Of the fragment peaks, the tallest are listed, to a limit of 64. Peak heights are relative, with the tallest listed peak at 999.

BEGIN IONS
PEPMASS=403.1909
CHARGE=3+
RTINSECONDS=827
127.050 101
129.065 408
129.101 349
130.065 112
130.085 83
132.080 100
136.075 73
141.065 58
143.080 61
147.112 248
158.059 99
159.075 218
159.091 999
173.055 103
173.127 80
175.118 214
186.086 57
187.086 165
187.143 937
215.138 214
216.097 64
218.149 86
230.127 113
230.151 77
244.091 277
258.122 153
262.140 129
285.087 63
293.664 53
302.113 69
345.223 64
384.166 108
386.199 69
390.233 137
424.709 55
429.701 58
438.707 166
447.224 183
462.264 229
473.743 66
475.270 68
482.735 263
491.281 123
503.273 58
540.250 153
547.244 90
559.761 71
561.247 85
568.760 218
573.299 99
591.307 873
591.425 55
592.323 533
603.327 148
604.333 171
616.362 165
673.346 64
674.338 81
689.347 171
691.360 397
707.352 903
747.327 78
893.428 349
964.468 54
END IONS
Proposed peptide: AGDAWDTTKDK
Match confidence: 99%
Mods: none | Elemental formula: C51H78N14O20 | Monoisotopic mass: 1206.5517 Da | Mass error: -0.7 ppm | Share of listed intensity explained: 52% | Bonds covered: 10 of 10 | Source protein: Plant Late Embryo Abundant (LEA) related (lea-1, H2FLL1) | Taxon: Caenorhabditis elegans
Peak labels:
y1 147.11
y2 262.14
y3 390.23
y4 491.28
y5 592.32
y6 707.35
y7 893.43
y7(2+) 447.22
y8 964.47
y8(2+) 482.74
y9(2+) 540.25
y10(2+) 568.76
b2 129.07
b3 244.09
y1-18 129.10
y1-17 130.09
y6-18 689.35
y7-17(2+) 438.71
y10-18(2+) 559.76
a3 216.10
internal GD 173.06
internal AW-28 230.13
internal AW 258.12
internal WD 302.11
Imm-W 159.09

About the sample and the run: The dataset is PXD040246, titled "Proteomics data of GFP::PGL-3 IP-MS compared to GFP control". Sample species: Caenorhabditis elegans. Sample details: material: embryos; treatment: heat stress (26 °C); extract: GFP-Trap immunoprecipitation. Peptides were generated by digestion with trypsin. Acquisition details: instrument Orbitrap Exploris 480, fragmentation HCD.